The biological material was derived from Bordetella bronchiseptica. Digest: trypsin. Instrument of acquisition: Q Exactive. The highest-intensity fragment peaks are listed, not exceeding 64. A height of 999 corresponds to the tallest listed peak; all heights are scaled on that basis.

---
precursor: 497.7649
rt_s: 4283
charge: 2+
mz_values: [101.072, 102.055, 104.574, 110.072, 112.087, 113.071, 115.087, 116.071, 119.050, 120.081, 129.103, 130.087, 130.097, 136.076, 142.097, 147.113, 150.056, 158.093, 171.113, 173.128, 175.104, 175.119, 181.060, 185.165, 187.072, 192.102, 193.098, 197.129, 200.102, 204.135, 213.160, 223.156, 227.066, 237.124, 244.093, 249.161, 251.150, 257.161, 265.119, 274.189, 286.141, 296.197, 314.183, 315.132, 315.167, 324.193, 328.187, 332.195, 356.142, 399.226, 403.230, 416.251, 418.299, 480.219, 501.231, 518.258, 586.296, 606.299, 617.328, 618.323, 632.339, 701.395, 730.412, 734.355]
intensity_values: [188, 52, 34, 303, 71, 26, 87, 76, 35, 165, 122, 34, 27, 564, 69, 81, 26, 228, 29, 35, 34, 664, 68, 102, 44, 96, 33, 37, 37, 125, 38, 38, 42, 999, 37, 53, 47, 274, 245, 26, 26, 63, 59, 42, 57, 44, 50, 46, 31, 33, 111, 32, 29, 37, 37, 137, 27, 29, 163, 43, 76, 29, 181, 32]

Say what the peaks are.
147.113: y_1 | 204.135: y_2 | 332.195: y_3 | 403.230: y_4 | 518.258: y_5 | 617.328: y_6 | 730.412: y_7 | 265.119: b_2 | 129.103: y_1-H2O | 130.087: y_1-NH3 | 314.183: y_3-H2O | 315.167: y_3-NH3 | 501.231: y_5-NH3 | 237.124: a_2 | 185.165: internal LV-CO | 187.072: internal DA | 200.102: internal AQ | 213.160: internal LV | 286.141: internal VDA | 315.132: internal DAQ | 328.187: internal LVD | 399.226: internal LVDA | 101.072: Imm-Q | 136.076: Imm-Y

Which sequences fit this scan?
TYLVDAQGK
Reliability: very strong, 99%
Other candidates: none